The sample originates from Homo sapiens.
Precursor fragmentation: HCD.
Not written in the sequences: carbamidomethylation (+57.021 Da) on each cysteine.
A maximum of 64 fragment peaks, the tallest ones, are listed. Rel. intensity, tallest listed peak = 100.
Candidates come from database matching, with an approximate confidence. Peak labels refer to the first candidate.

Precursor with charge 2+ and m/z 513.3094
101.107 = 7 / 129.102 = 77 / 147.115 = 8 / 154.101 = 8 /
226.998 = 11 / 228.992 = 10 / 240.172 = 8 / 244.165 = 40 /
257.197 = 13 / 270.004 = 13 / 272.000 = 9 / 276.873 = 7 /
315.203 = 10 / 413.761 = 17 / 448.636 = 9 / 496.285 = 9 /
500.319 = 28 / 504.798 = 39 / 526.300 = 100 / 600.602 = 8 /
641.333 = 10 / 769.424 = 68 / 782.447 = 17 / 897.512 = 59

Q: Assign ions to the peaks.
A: 147.115 (y1 +K); 244.165 (y2 +P); 315.203 (y3 +A); 526.300 (y5 +PN); 641.333 (y6 +D); 769.424 (y7 +K); 897.512 (y8 +K); 257.197 (b2 +KK); 500.319 (b4 +KD); 782.447 (b7 +PNA); 129.102 (y1-H2O); 240.172 (b2-NH3); 101.107 (a1); 504.798 (precursor-NH3++)

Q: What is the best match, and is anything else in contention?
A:
1. KKKDPNAPK (confidence 0.99)

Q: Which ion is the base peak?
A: m/z 526.300, ion y5, the last 5 residues (PNAPK), charge 1+.

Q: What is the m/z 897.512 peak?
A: At m/z 897.512: y8, corresponding to the last 8 residues (KKDPNAPK), charge 1+.

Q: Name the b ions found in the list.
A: b2, b4 and b7.